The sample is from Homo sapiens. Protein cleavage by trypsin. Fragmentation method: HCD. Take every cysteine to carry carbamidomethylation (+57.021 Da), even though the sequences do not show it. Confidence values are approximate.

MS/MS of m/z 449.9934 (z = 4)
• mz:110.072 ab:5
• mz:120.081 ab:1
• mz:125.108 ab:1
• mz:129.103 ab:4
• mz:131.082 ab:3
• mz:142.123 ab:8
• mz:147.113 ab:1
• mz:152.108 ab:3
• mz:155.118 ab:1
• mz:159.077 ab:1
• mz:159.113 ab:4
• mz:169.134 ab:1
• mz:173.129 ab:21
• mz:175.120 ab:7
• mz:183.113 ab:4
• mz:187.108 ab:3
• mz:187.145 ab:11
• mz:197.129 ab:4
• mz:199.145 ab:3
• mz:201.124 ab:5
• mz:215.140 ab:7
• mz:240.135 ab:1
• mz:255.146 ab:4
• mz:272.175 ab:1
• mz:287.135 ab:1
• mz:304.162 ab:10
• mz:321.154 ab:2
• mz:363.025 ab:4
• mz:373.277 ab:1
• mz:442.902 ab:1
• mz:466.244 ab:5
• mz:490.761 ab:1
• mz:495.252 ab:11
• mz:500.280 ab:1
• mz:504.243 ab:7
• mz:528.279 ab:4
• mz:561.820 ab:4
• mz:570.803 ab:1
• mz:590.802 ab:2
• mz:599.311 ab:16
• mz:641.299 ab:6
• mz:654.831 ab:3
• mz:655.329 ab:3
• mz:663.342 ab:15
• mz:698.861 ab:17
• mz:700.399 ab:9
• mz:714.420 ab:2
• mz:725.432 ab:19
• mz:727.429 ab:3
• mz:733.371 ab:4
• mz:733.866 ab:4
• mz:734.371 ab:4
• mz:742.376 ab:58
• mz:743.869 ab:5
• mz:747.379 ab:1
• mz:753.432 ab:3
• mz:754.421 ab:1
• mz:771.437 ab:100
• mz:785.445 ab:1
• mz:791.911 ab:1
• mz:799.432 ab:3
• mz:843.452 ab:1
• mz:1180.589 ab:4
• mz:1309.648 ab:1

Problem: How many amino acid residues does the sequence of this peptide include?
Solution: It contains 16 residues.

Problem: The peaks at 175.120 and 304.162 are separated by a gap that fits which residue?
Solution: A gap of 129.042 fits glutamate (E), residue mass 129.043.

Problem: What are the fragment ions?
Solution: 110.072 (imm H); 131.082 (internal SA-CO); 159.077 (internal SA); 159.113 (internal VS-CO); 173.129 (internal TV-CO); 175.120 (y1); 183.113 (internal TV-H2O); 187.108 (internal VS); 187.145 (a2); 197.129 (b2-H2O); 201.124 (internal TV); 215.140 (b2); 287.135 (y2-NH3); 304.162 (y2); 321.154 (y5++); 466.244 (y12+++); 495.252 (y13+++); 504.243 (y4); 528.279 (y14+++); 570.803 (y9++); 590.802 (y10-NH3++); 599.311 (y10++); 641.299 (y5); 654.831 (y11-NH3++); 655.329 (y11-NH3++ isotope); 663.342 (y11++); 698.861 (y12++); 733.371 (y13-H2O++); 733.866 (y13-NH3++); 734.371 (y13-NH3++ isotope); 742.376 (y13++); 791.911 (y14++); 1180.589 (y10-NH3)

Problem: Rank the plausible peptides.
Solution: LTVSAQGIRMVHAEER - 99%

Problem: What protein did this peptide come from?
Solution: Protein FAM43A (FAM43A, Q8N2R8), residues 111 to 126.

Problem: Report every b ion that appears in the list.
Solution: b2.

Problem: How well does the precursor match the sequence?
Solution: Referenced to the computed m/z of 449.9914, the error is +4.6 ppm.